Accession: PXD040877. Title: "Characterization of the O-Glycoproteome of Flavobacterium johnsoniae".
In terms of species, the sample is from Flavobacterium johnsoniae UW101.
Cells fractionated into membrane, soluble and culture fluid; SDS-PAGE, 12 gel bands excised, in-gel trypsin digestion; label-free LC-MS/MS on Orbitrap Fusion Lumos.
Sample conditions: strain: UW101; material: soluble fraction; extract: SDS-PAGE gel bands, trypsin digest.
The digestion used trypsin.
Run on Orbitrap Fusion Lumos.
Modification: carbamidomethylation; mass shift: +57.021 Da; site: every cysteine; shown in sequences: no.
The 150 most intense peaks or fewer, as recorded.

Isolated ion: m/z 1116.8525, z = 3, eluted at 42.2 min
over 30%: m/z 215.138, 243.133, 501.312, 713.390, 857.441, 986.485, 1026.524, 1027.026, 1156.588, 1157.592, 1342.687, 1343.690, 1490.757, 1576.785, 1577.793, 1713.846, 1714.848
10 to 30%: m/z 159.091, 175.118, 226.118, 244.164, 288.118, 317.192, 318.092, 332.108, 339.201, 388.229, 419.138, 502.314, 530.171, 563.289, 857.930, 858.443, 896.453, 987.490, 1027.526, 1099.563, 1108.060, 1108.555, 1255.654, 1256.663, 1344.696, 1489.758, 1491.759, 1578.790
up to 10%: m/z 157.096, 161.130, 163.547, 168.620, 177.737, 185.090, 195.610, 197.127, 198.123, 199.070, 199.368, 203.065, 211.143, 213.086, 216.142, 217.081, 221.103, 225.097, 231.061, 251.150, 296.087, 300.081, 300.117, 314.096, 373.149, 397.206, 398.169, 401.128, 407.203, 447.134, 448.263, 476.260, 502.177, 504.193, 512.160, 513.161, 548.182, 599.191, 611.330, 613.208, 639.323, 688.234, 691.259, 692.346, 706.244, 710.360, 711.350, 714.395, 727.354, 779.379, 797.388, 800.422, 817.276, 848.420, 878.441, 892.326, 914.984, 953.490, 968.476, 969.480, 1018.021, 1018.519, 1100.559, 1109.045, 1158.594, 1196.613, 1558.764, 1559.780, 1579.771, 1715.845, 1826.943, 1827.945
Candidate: IESDDTTDAWYPQLHSFSVGLEGSPDLAAAR
Confidence: very strong
PTMs: none; Mass error: -6.7 ppm; Bonds covered: 19 of 30; Taxon: Flavobacterium johnsoniae; Observed mass: 3347.536 Da
Annotation: 1156.588 y12, 501.312 y5, 857.441 y9, 1576.785 y16, 1157.592 y12 13C, 1342.687 y14, 215.138 a2, 1577.793 y16 13C, 986.485 y10, 1713.846 y17, 243.133 b2, 713.390 y7, 1027.026 y20(2+) 13C, 1343.690 y14 13C, 1714.848 y17 13C, 1490.757 y15 13C, 1026.524 y20(2+), 1255.654 y13, 226.118 int PQ, 1099.563 y11, 1027.526 y20(2+) 13C2, 1489.758 y15, 858.443 y9 13C, 339.201 int PQL, 175.118 y1, 159.091 Imm-W, 1256.663 y13 13C, 502.314 y5 13C, 987.490 y10 13C, 1108.555 y21(2+) 13C, 1578.790 y16 13C2, 288.118 int TDA, 1344.696 y14 13C2, 332.108 int ESD, 388.229 y4, 318.092 int SDD, 419.138 int SDDT, 1491.759 y15 13C2, 563.289 int PQLHS, 317.192 y3, 1108.060 y21(2+), 1158.594 y12 13C2, 1715.845 y17 13C2, 314.096 int ESD-18, 447.134 int ESDD, 476.260 int PQLH, 710.360 int PQLHSF, 251.150 int LH, 1100.559 y11 13C, 217.081 int ES, 1826.943 y18, 969.480 y19-17(2+), 1559.780 y16-18 13C, 714.395 y7 13C, 848.420 y17-18(2+), 800.422 y8, 1827.945 y18 13C, 203.065 int SD, 213.086 int PD, 968.476 y10-18, 225.097 int HS, 216.142 a2 13C, 397.206 int PDLA, 373.149 int DAW, 300.117 int SPD, 1558.764 y16-18, 198.123 int PQ-28, 300.081 int SDD-18, 199.070 int ES-18, 231.061 int DD, 185.090 int SP, 157.096 int VG